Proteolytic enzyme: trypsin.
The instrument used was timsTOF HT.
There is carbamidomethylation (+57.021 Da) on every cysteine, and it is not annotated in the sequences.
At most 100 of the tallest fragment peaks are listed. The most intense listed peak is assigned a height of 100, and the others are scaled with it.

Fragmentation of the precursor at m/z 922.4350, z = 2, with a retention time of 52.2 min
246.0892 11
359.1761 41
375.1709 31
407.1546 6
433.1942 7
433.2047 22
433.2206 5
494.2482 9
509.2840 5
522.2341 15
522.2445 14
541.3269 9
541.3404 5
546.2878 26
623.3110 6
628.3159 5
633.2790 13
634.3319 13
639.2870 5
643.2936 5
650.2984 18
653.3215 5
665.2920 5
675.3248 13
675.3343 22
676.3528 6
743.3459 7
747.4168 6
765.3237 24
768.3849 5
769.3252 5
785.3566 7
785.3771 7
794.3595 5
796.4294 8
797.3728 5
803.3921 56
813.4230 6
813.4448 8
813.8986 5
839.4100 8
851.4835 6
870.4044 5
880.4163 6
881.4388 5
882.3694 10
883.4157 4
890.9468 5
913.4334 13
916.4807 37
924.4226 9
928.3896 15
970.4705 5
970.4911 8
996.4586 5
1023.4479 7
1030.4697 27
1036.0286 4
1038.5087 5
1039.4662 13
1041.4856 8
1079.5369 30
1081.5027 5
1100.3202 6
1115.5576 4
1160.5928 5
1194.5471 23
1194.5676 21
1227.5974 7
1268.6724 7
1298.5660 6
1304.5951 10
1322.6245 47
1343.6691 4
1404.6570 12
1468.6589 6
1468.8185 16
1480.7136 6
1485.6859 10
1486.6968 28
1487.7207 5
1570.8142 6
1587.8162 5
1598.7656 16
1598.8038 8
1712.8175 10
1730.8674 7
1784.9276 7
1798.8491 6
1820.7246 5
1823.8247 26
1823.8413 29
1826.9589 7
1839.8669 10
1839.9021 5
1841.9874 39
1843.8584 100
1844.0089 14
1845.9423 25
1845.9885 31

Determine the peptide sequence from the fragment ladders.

The precursor appears at m/z 922.4350 with charge 2+; its neutral mass is 1842.855 Da.

y ladder, starting at 19.018 for water plus a proton, read from the C-terminus:
y? 433.2047: +414.1869 = an unresolved gap
y? 546.2878: +113.0831 = L/I
y? 675.3343: +129.0465 = E
y? 803.3921: +128.0578 = Q
y? 916.4807: +113.0886 = L/I
y? 1079.5369: +163.0562 = Y
y? 1194.5676: +115.0307 = D
y? 1322.6245: +128.0569 = Q
y? 1485.6859: +163.0614 = Y
y? 1598.7656: +113.0797 = L/I
y? 1712.8175: +114.0519 = N
From the last y ion to the intact peptide (MH+): 131.05 = M

Reading from the N-terminal end, the b series starts at a proton (1.007):
b2 246.0892: +245.0819 = a gap that could be M + N
b3 359.1761: +113.0869 = L/I
b4 522.2341: +163.0580 = Y
b5 650.2984: +128.0643 = Q
b6 765.3237: +115.0253 = D
b7 928.3896: +163.0659 = Y
b8 1041.4856: +113.0960 = L/I

These singly charged ions give only part of the sequence: MNLYQDYLQEL(414.1869 Da). L is written for L/I.

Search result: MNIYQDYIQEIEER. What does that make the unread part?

414.1869 = EER (calculated 414.186)
Total: 1842.846 Da calculated, 1842.855 Da from the precursor.

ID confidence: confident
Peak annotations:
246.0892 → b2+
359.1761 → b3+
407.1546 → YQD internal
433.2047 → y3+
522.2341 → b4+
546.2878 → y4+
633.2790 → b5-NH3+
650.2984 → b5+
675.3343 → y5+
743.3459 → y11++
765.3237 → b6+
785.3771 → y6-H2O+
803.3921 → y6+
913.4334 → precursor-H2O++
916.4807 → y7+
928.3896 → b7+
1041.4856 → b8+
1079.5369 → y8+
1194.5676 → y9+
1298.5660 → b10+
1322.6245 → y10+
1468.6589 → y11-NH3+
1485.6859 → y11+
1598.7656 → y12+
1712.8175 → y13+
1843.8584 → precursor+